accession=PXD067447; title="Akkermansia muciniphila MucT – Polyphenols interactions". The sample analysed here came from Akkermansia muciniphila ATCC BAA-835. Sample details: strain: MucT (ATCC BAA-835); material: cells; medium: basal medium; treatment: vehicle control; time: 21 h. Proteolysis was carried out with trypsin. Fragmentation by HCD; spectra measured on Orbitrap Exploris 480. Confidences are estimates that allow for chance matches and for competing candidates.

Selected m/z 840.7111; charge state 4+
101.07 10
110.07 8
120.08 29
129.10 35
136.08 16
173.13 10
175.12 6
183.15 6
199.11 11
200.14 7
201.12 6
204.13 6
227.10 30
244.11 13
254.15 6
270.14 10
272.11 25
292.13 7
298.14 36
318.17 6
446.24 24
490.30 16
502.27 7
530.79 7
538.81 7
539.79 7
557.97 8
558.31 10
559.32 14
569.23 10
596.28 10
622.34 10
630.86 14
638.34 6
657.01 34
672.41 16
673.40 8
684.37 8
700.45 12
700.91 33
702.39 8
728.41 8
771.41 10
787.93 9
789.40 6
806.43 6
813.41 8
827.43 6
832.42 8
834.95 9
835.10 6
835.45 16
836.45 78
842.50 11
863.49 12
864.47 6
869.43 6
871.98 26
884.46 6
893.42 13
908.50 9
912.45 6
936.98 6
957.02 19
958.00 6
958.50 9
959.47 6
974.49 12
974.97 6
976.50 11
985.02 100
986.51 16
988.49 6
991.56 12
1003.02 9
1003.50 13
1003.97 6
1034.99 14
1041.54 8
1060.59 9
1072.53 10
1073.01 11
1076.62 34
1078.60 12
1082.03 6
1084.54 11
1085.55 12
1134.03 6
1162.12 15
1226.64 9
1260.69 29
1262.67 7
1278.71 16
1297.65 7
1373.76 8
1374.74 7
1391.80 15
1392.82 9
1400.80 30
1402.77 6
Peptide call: KITFPIYQSLSIPEAPC[+71.0371]PGGLPHAVLIGANGK (90%)
Mods: propionamide on C17; Formula: C155H247N39O42S; Monoisotopic mass: 3358.8112 Da; Precursor error: +1.2 ppm; Share of listed intensity explained: 63%; Cleavages seen: 16 of 31; From protein: Redoxin domain protein (Amuc_2173, B2UPV2); Protein positions: 112-143; Taxon: Akkermansia muciniphila; Measured neutral mass: 3358.815 Da
Labelled peaks: 204.13 (y2); 318.17 (y3); 446.24 (y5); 559.32 (y6); 672.41 (y7); 842.50 (y9); 1076.62 (y11); 538.81 (y11(2+)); 1400.80 (y15); 700.91 (y15(2+)); 787.93 (y16(2+)); 836.45 (y17(2+)); 557.97 (y17(3+)); 871.98 (y18(2+)); 985.02 (y20(2+)); 657.01 (y20(3+)); 490.30 (b4); 991.56 (b8); 1078.60 (b9); 539.79 (b9(2+)); 1278.71 (b11); 1391.80 (b12); 129.10 (y1-H2O); 976.50 (y20-NH3(2+)); 1060.59 (b9-H2O); 530.79 (b9-H2O(2+)); 1260.69 (b11-H2O); 630.86 (b11-H2O(2+)); 1373.76 (b12-H2O); 173.13 (int SL-CO); 199.11 (int PE-CO); 201.12 (int SL); 227.10 (int PE); 244.11 (int PC[+71.0371]-CO); 272.11 (int PC[+71.0371]); 292.13 (int YQ); 298.14 (int PEA); 502.27 (int PIYQ); 702.39 (int PIYQSL); 101.07 (imm. Q); 110.07 (imm. H); 120.08 (imm. F); 136.08 (imm. Y); 558.31 (y17(3+)+i)